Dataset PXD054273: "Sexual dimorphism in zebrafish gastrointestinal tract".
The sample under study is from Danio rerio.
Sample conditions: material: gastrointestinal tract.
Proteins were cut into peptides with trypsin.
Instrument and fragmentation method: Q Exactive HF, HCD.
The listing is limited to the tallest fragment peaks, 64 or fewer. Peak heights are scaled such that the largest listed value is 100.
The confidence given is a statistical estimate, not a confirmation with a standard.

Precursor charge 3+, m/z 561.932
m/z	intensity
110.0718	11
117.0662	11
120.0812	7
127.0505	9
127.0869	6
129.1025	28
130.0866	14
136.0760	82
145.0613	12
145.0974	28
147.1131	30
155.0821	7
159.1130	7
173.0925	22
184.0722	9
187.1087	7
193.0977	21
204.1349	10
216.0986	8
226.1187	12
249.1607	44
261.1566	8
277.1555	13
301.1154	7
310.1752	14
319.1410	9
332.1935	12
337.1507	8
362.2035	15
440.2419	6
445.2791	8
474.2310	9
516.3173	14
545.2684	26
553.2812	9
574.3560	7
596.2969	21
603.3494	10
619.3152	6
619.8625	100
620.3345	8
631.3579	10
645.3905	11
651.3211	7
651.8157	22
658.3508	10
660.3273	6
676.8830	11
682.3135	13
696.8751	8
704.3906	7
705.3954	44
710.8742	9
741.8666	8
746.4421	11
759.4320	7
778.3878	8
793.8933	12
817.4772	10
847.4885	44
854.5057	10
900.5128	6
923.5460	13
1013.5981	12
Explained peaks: 110.0718 [imm. H] | 117.0662 [a2] | 127.0505 [b2-18] | 129.1025 [y1-18] | 130.0866 [y1-17] | 136.0760 [imm. Y] | 145.0613 [b2] | 147.1131 [y1] | 184.0722 [b3-18] | 301.1154 [int(QGD)] | 310.1752 [y2] | 596.2969 [y10^2] | 631.3579 [y5] | 651.3211 [y11-18^2] | 651.8157 [y11-17^2] | 660.3273 [y11^2] | 778.3878 [y6]
Peptide matches:
1. GSGYQGDQIM[Oxidation]HALYK 99%
Formula: C73H110N20O24S; Calculated mass: 1682.7723 Da; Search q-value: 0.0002; Protein match: Acta1 protein (dpp4, B5DDZ4); Taxon: Danio rerio; Measured neutral mass: 1682.774 Da
Probably co-isolated: YLTTAVITNK (2+), giving 261.1566 [y2] | 277.1555 [b2] | 362.2035 [y3] | 574.3560 [y5] | 645.3905 [y6] | 746.4421 [y7] | 847.4885 [y8]